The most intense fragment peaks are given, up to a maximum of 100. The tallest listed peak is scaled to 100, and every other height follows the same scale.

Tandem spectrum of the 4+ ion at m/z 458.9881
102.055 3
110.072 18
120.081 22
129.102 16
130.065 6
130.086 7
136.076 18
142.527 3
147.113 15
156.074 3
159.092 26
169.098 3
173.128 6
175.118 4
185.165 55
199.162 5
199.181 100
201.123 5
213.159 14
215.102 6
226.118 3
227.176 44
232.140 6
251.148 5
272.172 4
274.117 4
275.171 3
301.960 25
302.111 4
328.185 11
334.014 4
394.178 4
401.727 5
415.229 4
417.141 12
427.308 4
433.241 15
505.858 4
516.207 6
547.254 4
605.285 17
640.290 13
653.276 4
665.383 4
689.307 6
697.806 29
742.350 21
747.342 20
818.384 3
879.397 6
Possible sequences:
* ILIVDWDVHHGN[Deamidated]GTQK | 0.98
Modified residues: deamidation on N12 | Monoisotopic mass: 1831.9217 Da | Matched intensity: 75% | Bond coverage: 11 of 15 | Order not fixed by the main ion series: D7-V8, G11-N12, G13-T14
Matched peaks:
110.07: Imm-H
129.10: y1-H2O
130.09: y1-NH3
147.11: y1
159.09: Imm-W
185.17: internal IV-CO
199.18: a2
213.16: internal IV
215.10: internal VD
227.18: b2
274.12: internal DW-CO
275.17: y2
302.11: internal DW
328.19: internal IVD
415.23: y4-H2O
417.14: internal DWD
433.24: y4
516.21: internal VDWD
547.25: y10²⁺
605.29: y6
640.29: y11²⁺
697.81: y12²⁺
742.35: y7
747.34: y13²⁺
879.40: y8

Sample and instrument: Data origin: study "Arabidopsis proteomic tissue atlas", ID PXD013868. Species: Arabidopsis thaliana. The sample: strain: Columbia-0; genotype: wild type. Proteins were proteolysed with trypsin. MS instrument: Q Exactive HF | fragmentation: HCD.